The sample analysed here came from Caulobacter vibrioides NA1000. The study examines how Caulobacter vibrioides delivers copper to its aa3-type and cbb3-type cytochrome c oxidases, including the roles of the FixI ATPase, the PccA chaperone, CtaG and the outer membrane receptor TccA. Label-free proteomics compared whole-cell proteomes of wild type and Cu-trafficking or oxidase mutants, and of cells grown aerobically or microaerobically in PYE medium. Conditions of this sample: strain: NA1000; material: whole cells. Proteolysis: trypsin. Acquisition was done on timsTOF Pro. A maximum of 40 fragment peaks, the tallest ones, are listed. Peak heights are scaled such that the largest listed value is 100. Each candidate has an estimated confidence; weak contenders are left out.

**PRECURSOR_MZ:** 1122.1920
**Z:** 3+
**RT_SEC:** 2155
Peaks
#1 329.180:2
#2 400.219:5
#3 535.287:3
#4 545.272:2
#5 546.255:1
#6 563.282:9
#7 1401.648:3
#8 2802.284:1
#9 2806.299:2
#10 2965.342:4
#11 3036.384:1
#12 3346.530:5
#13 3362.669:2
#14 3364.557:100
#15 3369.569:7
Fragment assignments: 2802.28 [y26]; 1401.65 [y26++]; 2965.34 [y27 +Y]; 3036.38 [y28 +A]; 329.18 [b3 +TLN]; 400.22 [b4 +A]; 563.28 [b5 +Y]; 545.27 [b5-H2O]; 546.26 [b5-NH3]; 535.29 [a5]; 3364.56 [p]
Match: TLNAYPQTTIDVVGHADSSGPDDYNQTLSER - about even